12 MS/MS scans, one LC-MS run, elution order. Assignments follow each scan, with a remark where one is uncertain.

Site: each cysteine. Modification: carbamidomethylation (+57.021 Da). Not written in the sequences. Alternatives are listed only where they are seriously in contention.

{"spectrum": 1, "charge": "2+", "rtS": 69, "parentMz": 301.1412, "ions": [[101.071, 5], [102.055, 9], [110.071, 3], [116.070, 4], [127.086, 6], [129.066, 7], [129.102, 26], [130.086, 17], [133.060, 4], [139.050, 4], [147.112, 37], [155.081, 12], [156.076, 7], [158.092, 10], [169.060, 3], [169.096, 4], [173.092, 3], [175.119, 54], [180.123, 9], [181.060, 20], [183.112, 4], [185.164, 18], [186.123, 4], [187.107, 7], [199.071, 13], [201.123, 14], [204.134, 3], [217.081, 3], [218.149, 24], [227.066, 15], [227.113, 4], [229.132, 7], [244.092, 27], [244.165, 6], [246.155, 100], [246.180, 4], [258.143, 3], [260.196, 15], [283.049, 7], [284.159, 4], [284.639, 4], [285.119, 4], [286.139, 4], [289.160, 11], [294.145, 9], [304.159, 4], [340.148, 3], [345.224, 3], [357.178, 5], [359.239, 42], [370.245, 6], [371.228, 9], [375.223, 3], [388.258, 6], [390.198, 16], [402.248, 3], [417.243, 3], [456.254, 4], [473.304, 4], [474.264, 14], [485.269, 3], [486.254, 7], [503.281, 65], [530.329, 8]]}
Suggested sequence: unassigned

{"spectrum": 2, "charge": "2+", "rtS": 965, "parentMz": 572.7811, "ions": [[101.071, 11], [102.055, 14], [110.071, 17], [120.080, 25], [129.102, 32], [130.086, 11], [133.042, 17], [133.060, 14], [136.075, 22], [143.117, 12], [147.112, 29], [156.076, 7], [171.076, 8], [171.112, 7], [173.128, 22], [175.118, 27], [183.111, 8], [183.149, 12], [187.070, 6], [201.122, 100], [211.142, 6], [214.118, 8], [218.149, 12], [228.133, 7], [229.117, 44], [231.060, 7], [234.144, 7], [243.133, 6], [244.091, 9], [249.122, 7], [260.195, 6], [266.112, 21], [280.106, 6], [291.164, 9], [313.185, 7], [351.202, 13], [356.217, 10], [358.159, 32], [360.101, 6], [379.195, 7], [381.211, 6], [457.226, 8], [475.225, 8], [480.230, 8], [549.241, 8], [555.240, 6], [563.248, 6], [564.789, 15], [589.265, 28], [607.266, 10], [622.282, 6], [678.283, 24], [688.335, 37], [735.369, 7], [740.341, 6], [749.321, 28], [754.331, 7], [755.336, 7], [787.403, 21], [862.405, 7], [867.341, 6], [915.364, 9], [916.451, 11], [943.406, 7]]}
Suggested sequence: DLEVVNGGGER [0.90]
Molecular formula: C46H77N15O19
Calculated monoisotopic mass: 1143.5520 Da
Error: -3.8 ppm
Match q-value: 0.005
Fragment ions:
175.118 → y1+
475.225 → y5+
589.265 → y6+
688.335 → y7+
787.403 → y8+
916.451 → y9+
229.117 → b2+
358.159 → b3+
457.226 → b4+
201.122 → a2+
244.091 → GGE internal
313.185 → VVN internal
102.055 → imm E
Looks chimeric with: EGPLAEENMR (2+, m/z 573.27): b2+ 187.070, y4+ 549.241, y5+ 678.283, y6+ 749.321, y7+ 862.405

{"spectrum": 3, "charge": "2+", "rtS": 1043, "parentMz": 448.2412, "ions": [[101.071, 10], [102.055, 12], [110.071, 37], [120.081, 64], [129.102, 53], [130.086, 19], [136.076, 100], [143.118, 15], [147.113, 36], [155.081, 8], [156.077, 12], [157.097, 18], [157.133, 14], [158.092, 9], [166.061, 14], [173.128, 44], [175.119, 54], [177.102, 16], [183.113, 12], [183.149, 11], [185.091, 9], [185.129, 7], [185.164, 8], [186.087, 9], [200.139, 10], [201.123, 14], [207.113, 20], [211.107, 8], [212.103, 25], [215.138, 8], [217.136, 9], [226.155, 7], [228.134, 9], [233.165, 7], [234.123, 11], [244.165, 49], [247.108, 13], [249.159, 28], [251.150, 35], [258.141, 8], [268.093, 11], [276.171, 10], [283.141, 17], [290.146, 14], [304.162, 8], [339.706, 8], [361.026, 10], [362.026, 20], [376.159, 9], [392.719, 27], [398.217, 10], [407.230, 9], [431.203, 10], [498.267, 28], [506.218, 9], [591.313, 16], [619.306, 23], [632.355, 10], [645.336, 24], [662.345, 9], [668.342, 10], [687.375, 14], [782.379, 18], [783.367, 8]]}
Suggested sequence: LHFPPER [0.75]
Fragment ions:
175.119 → y1+
304.162 → y2+
498.267 → y4+
645.336 → y5+
251.150 → b2+
398.217 → b3+
158.092 → y1-NH3+
102.055 → imm E
110.071 → imm H
120.081 → imm F

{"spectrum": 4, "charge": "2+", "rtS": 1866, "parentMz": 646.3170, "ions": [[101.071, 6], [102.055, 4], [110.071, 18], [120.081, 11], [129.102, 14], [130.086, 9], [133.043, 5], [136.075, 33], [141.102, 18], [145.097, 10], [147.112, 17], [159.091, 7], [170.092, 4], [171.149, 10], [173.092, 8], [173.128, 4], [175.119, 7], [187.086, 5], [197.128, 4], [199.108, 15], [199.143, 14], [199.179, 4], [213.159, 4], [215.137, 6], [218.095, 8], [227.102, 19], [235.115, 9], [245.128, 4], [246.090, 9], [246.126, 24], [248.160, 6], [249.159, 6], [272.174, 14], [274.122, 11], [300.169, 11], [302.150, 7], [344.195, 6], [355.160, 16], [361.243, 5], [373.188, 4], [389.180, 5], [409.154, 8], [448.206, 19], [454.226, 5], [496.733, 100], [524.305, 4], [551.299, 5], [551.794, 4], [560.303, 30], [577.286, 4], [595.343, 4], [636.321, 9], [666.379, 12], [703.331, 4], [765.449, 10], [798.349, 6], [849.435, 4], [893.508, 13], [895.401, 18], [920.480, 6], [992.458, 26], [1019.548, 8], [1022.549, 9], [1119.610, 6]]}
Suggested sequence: IWPPSCVNYR [0.85]
Molecular formula: C59H86N16O15S
Calculated monoisotopic mass: 1290.6179 Da
Error: +1.2 ppm
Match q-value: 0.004
Fragment ions:
175.119 → y1+
798.349 → y6+
895.401 → y7+
448.206 → y7++
992.458 → y8+
496.733 → y8++
300.169 → b2+
272.174 → a2+
133.043 → imm C(cam)
136.075 → imm Y
159.091 → imm W
Looks chimeric with: ATPEQVAAYTLK (2+, m/z 646.35): y1+ 147.112, b2+ 173.092, y3+ 361.243, y4+ 524.305, y5+ 595.343, y6+ 666.379, y7+ 765.449, y8+ 893.508, y9+ 1022.549

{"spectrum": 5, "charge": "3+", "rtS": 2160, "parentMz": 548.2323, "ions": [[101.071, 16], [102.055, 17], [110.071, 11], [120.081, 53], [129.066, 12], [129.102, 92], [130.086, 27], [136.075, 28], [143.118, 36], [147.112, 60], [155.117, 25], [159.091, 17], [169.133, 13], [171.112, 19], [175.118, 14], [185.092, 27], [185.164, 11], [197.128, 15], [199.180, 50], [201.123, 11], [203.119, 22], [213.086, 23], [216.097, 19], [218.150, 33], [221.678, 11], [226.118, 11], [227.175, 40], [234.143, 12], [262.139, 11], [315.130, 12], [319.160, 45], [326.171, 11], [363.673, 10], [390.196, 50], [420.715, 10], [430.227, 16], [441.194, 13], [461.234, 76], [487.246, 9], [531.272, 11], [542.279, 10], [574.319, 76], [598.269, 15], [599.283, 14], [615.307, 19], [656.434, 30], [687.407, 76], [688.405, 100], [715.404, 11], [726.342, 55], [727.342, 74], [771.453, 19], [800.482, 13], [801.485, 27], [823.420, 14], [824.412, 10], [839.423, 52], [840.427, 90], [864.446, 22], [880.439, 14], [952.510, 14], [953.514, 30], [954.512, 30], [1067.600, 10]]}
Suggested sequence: unknown
Several fragments fit a peptide of similar m/z: KPAEDGQLIILAAGDK (3+, m/z 546.97): y1+ 147.112, y2+ 262.139, y3+ 319.160, y4+ 390.196, y5+ 461.234, y6+ 574.319, y7+ 687.407, b7+ 726.342, b8+ 839.423, b9+ 952.510

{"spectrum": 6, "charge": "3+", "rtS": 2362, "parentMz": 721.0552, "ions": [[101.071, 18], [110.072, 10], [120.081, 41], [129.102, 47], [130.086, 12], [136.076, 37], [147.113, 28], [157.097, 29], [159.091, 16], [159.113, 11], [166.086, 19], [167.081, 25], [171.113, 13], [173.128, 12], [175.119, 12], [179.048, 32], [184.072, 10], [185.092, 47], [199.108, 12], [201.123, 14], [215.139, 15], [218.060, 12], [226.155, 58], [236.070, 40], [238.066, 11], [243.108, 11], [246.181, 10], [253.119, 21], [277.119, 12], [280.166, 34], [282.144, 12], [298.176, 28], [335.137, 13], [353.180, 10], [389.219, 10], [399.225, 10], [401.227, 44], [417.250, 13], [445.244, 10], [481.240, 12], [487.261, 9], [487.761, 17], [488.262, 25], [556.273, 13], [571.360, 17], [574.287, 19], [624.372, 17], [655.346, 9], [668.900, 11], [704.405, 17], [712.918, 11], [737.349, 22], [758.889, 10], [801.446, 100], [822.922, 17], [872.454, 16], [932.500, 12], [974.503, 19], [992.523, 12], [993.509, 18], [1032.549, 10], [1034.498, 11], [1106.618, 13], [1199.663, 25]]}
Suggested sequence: PSLFEYPKPTTVPTANTAVK [0.90]
Molecular formula: C100H157N23O30
Calculated monoisotopic mass: 2160.1467 Da
Error: -1.3 ppm
Fragment ions:
147.113 → y1+
246.181 → y2+
159.113 → y3++
801.446 → y8+
401.227 → y8++
1199.663 → y12+
932.500 → y17++
1032.549 → y19++
185.092 → b2+
298.176 → b3+
445.244 → b4+
574.287 → b5+
737.349 → b6+
872.454 → b16++
129.102 → y1-H2O+
130.086 → y1-NH3+
201.123 → y4-NH3++
167.081 → b2-H2O+
280.166 → b3-H2O+
556.273 → b5-H2O+
157.097 → a2+
417.250 → a4+
171.113 → AV internal
199.108 → PT internal
226.155 → PK internal
277.119 → FE internal
389.219 → YPK internal
399.225 → PTTV internal
624.372 → PKPTTV internal
120.081 → imm F
136.076 → imm Y

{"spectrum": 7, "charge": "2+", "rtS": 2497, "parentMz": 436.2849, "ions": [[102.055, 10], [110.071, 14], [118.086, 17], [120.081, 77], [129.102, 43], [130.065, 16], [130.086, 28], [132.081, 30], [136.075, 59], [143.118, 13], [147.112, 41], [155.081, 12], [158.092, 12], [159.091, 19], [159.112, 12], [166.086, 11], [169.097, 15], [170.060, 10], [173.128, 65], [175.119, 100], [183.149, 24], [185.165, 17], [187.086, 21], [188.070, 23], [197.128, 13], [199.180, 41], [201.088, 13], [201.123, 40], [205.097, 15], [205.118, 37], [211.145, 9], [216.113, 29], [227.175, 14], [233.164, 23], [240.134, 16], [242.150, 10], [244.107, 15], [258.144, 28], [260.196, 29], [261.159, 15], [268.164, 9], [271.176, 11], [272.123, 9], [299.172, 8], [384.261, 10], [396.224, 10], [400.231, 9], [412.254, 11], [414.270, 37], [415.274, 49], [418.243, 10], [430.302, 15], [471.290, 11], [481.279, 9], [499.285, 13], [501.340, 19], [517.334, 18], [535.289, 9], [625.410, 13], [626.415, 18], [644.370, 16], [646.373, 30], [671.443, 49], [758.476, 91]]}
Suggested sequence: LKEQILK [0.60]; else LKEAGLIK [0.15]
Different peptides fit this precursor.
Fragment ions (first sequence):
147.112 → y1+
260.196 → y2+
501.340 → y4+
758.476 → y6+
499.285 → b4+
129.102 → y1-H2O+
130.086 → y1-NH3+
481.279 → b4-H2O+
471.290 → a4+
102.055 → imm E

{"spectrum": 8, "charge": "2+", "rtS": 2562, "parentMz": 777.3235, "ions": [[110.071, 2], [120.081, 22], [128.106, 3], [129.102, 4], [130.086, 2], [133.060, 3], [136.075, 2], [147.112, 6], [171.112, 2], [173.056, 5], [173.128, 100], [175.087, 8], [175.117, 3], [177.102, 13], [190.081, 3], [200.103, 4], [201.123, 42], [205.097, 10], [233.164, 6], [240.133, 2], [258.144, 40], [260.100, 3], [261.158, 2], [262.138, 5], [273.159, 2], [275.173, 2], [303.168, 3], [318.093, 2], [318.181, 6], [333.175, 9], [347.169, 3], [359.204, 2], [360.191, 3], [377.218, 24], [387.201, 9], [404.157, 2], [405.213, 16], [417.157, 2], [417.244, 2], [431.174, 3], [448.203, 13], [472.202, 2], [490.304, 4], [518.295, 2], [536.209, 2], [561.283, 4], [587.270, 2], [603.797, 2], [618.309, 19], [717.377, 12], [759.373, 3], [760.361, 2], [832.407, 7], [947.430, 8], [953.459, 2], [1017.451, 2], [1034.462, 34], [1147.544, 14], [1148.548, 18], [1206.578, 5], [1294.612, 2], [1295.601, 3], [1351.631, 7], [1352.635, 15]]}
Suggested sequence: none found
Several fragments fit a peptide of similar m/z: SIGFISDDVGLDADK (2+, m/z 776.38): y1+ 147.112, b2+ 201.123, b3+ 258.144, y2+ 262.138, y3+ 333.175, b4+ 405.213, y4+ 448.203, b5+ 518.295, y6+ 618.309, y7+ 717.377, y8+ 832.407, y9+ 947.430, y10+ 1034.462, y11+ 1147.544, y12+ 1294.612, y13+ 1351.631

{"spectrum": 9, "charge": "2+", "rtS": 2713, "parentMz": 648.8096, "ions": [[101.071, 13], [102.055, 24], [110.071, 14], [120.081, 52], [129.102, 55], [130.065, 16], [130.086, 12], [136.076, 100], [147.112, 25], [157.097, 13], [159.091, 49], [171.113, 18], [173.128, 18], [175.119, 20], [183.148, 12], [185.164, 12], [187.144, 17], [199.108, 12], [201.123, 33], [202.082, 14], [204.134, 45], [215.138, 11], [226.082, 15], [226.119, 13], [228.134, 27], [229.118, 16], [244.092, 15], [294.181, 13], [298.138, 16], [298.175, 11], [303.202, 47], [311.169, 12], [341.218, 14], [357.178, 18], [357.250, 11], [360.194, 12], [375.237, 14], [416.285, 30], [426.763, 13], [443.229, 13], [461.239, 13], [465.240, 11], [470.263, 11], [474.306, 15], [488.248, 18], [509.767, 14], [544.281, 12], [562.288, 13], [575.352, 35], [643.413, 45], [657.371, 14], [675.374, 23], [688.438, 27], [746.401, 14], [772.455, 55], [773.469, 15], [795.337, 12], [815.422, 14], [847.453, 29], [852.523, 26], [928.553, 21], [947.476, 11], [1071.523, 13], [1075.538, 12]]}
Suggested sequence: DGYNPLLDDFK [0.55]
Fragment ions:
147.112 → y1+
294.181 → y2+
847.453 → y7+
129.102 → y1-H2O+
130.086 → y1-NH3+
120.081 → imm F
136.076 → imm Y
Looks chimeric with: TPVYTIASNAGVEGAVIVGK (3+, m/z 649.36): b2+ 199.108, y2+ 204.134, b3+ 298.175, y3+ 303.202, y4+ 416.285, b4+ 461.239, b5+ 562.288, y7+ 643.413, b6+ 675.374, y8+ 772.455, b11+ 1075.538

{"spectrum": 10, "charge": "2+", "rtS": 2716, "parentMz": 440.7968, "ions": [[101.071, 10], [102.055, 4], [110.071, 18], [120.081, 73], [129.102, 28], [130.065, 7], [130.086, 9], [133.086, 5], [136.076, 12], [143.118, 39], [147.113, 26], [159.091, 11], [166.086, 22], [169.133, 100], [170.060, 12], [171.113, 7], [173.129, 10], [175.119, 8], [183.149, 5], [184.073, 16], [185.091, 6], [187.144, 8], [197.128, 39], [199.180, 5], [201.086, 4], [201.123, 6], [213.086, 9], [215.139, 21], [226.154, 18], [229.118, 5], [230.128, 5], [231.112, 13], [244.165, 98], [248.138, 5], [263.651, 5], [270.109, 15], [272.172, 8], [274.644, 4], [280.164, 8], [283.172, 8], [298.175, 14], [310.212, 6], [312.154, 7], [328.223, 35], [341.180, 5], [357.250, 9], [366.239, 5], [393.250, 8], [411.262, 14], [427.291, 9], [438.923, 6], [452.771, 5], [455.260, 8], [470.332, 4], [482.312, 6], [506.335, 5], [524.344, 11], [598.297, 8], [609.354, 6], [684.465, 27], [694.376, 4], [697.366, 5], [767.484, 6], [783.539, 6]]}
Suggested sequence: unknown

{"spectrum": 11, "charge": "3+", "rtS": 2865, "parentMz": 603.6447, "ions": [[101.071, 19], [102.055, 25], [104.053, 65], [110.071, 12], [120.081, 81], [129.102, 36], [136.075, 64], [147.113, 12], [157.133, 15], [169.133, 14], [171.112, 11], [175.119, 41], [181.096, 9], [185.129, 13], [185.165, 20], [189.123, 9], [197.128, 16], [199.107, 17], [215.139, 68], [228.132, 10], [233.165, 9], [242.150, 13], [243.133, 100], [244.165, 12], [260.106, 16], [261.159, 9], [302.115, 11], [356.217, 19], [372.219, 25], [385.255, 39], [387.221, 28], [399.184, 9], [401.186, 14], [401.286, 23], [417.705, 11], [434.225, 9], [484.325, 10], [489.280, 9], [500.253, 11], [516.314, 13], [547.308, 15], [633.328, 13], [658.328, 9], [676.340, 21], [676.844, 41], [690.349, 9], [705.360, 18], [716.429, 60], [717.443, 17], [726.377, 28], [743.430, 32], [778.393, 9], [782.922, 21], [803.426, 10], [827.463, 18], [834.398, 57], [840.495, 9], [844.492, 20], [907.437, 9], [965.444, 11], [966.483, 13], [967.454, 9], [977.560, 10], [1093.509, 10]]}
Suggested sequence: SGYKPTAEMQLSDLLR [0.90]
Molecular formula: C78H129N21O26S
Calculated monoisotopic mass: 1807.9138 Da
Error: -0.9 ppm
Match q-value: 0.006
Fragment ions:
175.119 → y1+
401.286 → y3+
516.314 → y4+
716.429 → y6+
844.492 → y7+
705.360 → b7+
834.398 → b8+
417.705 → b8++
965.444 → b9+
1093.509 → b10+
827.463 → y7-NH3+
101.071 → imm Q
102.055 → imm E
104.053 → imm M
136.075 → imm Y
Looks chimeric with: IELVGAMDHENLVPLR (3+, m/z 602.66): b2+ 243.133, b3+ 356.217, y3+ 385.255, y4+ 484.325, y7+ 840.495, y8+ 977.560

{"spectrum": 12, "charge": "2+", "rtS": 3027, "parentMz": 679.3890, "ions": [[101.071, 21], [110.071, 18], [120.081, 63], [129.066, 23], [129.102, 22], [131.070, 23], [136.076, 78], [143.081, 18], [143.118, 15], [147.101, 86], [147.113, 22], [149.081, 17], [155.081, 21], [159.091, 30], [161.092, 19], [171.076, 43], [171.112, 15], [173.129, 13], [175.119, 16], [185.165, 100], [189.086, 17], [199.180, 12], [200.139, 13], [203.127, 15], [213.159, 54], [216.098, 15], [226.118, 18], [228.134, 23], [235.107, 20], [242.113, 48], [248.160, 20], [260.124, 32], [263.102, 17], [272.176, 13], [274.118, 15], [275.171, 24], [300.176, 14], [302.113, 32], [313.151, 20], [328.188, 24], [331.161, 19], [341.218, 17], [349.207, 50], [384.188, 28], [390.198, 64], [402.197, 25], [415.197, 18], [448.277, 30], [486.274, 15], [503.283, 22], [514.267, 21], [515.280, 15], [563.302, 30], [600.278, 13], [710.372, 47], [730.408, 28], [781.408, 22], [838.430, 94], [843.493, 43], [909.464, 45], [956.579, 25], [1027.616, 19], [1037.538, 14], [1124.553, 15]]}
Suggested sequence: DIKSANILIDQK [0.45]
Fragment ions:
147.113 → y1+
275.171 → y2+
390.198 → y3+
503.283 → y4+
843.493 → y7+
515.280 → b5+
129.102 → y1-H2O+
101.071 → imm Q
Looks chimeric with: IVDWINATSGAAGAFDVTTK (3+, m/z 679.68): b2+ 213.159, y2+ 248.160, b3+ 328.188, y3+ 349.207, y4+ 448.277, b4+ 514.267, y5+ 563.302, y6+ 710.372, y7+ 781.408, y8+ 838.430, y9+ 909.464, y12+ 1124.553

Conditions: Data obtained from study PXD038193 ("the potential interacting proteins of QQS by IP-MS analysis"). The origin of the sample is Arabidopsis thaliana. Recorded for this sample: material: anthers; time: flower stage 12-15; genotype: QQS overexpression (35S:QQS-Flag); extract: anti-FLAG immunoprecipitation. Proteolytic enzyme: trypsin. Run on LTQ, fragmented with HCD.